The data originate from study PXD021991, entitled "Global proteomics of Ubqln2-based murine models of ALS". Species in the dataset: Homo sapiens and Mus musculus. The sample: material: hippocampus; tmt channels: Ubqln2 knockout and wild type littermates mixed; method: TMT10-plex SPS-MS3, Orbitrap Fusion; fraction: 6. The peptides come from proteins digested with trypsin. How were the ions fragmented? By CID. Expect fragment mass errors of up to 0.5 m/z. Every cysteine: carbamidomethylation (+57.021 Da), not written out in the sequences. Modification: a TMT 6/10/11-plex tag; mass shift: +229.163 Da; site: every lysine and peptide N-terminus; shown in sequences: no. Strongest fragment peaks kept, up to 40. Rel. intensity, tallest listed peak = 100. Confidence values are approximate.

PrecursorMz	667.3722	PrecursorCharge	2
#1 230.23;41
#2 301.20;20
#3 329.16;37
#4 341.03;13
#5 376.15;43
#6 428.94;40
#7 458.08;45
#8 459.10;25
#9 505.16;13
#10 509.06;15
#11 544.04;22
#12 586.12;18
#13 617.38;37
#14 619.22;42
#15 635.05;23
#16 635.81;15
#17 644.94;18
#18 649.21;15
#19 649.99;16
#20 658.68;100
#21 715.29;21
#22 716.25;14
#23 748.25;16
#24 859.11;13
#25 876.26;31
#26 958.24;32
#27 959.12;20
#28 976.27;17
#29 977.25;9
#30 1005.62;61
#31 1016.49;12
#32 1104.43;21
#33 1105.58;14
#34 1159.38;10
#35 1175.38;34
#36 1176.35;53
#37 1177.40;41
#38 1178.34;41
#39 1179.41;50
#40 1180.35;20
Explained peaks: y1 = 376.15, y2 = 505.16, y3 = 619.22, y4 = 748.25, y5 = 876.26, y6 = 1005.62, b1 = 329.16, b2 = 458.08, b3 = 586.12, b4 = 715.29, b6 = 958.24, a1 = 301.20, b6 iso1 = 959.12
Possible identities:
1. VEQENEK, firm
PTMs: only the fixed ones | Formula: C51[13C]8H98N12[15N]2O20 | Monoisotopic mass: 1332.7291 Da | Mass error: +0.6 ppm | Backbone bonds with an ion: 6 of 6 | Species: Mus musculus | Precursor neutral mass: 1332.730 Da